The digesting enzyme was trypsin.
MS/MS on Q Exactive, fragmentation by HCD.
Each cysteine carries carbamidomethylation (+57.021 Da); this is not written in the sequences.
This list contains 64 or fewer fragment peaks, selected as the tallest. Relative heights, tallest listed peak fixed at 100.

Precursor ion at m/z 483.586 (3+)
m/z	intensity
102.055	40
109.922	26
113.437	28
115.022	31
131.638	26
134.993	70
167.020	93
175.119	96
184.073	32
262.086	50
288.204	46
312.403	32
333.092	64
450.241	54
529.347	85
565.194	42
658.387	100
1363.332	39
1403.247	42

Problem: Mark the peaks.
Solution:
175.119	y(1) +R
288.204	y(2) +L
529.347	y(4) +QL
658.387	y(5) +E
262.086	b(2) +M[Oxidation]N
565.194	b(5) +TSD
102.055	imm E

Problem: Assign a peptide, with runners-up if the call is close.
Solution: M[Oxidation]NTSDLLEQLLR [confident]

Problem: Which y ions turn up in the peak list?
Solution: y1, y2, y4 and y5.